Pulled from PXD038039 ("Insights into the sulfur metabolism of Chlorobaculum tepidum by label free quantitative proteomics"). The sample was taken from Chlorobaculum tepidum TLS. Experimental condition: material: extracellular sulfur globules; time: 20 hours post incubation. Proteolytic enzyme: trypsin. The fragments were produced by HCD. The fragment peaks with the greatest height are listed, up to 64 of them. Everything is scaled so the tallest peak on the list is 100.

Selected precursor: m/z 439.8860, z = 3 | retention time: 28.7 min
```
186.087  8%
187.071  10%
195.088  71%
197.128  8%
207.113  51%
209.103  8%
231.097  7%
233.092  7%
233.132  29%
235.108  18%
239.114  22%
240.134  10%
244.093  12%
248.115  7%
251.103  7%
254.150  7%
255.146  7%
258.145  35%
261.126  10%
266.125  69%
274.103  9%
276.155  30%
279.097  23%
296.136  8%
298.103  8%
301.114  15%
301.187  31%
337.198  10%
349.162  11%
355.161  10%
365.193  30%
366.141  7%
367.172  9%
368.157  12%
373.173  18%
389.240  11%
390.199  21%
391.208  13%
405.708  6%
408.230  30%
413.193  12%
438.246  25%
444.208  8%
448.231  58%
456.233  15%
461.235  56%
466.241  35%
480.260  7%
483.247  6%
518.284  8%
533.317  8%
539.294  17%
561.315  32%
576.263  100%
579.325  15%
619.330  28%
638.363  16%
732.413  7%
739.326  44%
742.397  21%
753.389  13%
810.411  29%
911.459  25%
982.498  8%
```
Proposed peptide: GHAVTIYDANEK
Estimated confidence: confident, 99%
Chemical formula: C57H88N16O20
Error: +0.1 ppm
Bond coverage: 9 of 11
Observed mass: 1316.636 Da
Order taken from the database: G1-H2, E11-K12
What each peak is: y5 (576.263), b2 (195.088), b3 (266.125), b5-H2O (448.231), y4 (461.235), y6 (739.326), b5 (466.241), y2-H2O (258.145), b6-H2O (561.315), y2 (276.155), b4 (365.193), a5 (438.246), int. YD (279.097), y3 (390.199), y3-NH3 (373.173), b6 (579.325), int. DAN (301.114), int. NE (244.093), a4 (337.198), int. DA (187.071), int. AN (186.087), y4-NH3 (444.208), int. HA (209.103), b3-H2O (248.115), int. YD-CO (251.103)